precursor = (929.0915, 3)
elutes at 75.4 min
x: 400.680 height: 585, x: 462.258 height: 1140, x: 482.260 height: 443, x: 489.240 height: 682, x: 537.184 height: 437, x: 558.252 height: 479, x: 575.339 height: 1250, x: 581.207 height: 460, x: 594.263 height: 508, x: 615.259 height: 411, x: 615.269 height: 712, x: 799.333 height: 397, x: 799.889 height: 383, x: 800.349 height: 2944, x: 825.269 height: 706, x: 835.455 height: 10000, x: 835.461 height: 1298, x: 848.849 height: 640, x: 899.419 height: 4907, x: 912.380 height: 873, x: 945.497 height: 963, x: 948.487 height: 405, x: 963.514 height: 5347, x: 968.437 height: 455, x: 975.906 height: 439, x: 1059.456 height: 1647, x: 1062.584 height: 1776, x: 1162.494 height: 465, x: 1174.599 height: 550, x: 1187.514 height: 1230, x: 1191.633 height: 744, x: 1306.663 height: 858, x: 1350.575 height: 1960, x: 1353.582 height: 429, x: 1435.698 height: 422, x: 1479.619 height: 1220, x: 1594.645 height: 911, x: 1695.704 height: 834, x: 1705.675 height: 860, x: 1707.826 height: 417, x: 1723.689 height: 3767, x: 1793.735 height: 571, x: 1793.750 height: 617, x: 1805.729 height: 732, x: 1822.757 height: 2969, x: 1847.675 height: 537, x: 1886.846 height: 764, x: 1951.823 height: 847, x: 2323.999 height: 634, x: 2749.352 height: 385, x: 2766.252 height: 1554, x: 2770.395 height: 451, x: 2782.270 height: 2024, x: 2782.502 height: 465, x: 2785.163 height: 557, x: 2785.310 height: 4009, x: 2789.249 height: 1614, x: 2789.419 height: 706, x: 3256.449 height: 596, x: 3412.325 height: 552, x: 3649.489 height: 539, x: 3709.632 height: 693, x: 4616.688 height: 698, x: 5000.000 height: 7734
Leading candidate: HFC(+57.02)LGGQVC(+57.02)QYEDEVQPYLDVTK
Estimated probability: 99%
Modifications: carbamidomethylation on C3 and carbamidomethylation on C9 | Elemental formula: C122H181N31O40S2 | Calculated mass: 2784.2524 Da | Cleavages seen: 14 of 22 | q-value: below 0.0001 | Precursor neutral mass: 2784.253 Da
Explained peaks:
x: 400.680 height: 585 label: b7^2, x: 462.258 height: 1140 label: y4, x: 482.260 height: 443 label: y8^2, x: 489.240 height: 682 label: unknown, x: 537.184 height: 437 label: int(YEDE), x: 558.252 height: 479 label: b4, x: 575.339 height: 1250 label: y5, x: 581.207 height: 460 label: int(C(+57.02)QYE), x: 594.263 height: 508 label: b10^2, x: 615.259 height: 411 label: unknown, x: 615.269 height: 712 label: b5, x: 799.333 height: 397 label: unknown, x: 799.889 height: 383 label: y13^2, x: 800.349 height: 2944 label: b7, x: 825.269 height: 706 label: unknown, x: 835.455 height: 10000 label: y7, x: 835.461 height: 1298 label: unknown, x: 848.849 height: 640 label: unknown, x: 899.419 height: 4907 label: b8, x: 912.380 height: 873 label: unknown, x: 945.497 height: 963 label: y8-18, x: 948.487 height: 405 label: unknown, x: 963.514 height: 5347 label: y8, x: 968.437 height: 455 label: unknown, x: 975.906 height: 439 label: b16^2, x: 1059.456 height: 1647 label: b9, x: 1062.584 height: 1776 label: y9, x: 1162.494 height: 465 label: b19^2, x: 1174.599 height: 550 label: y10-17, x: 1187.514 height: 1230 label: b10, x: 1191.633 height: 744 label: y10, x: 1306.663 height: 858 label: y11, x: 1350.575 height: 1960 label: b11, x: 1353.582 height: 429 label: unknown, x: 1435.698 height: 422 label: y12, x: 1479.619 height: 1220 label: b12, x: 1594.645 height: 911 label: b13, x: 1695.704 height: 834 label: unknown, x: 1705.675 height: 860 label: b14-18, x: 1707.826 height: 417 label: unknown, x: 1723.689 height: 3767 label: b14, x: 1793.735 height: 571 label: unknown, x: 1793.750 height: 617 label: unknown, x: 1805.729 height: 732 label: b15-17, x: 1822.757 height: 2969 label: b15, x: 1847.675 height: 537 label: unknown, x: 1886.846 height: 764 label: y15, x: 1951.823 height: 847 label: unknown, x: 2323.999 height: 634 label: b19, x: 2749.352 height: 385 label: unknown, x: 2766.252 height: 1554 label: unknown, x: 2770.395 height: 451 label: unknown, x: 2782.270 height: 2024 label: unknown, x: 2782.502 height: 465 label: unknown, x: 2785.163 height: 557 label: unknown, x: 2785.310 height: 4009 label: unknown, x: 2789.249 height: 1614 label: unknown, x: 2789.419 height: 706 label: unknown, x: 3256.449 height: 596 label: unknown, x: 3412.325 height: 552 label: unknown, x: 3649.489 height: 539 label: unknown, x: 3709.632 height: 693 label: unknown, x: 4616.688 height: 698 label: unknown, x: 5000.000 height: 7734 label: unknown

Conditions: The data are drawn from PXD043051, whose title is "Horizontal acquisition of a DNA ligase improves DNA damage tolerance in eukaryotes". Organism of origin: Adineta vaga. Experimental condition: material: whole animal soluble protein extract. Digestion of the proteins employed trypsin. Data acquired on timsTOF Pro.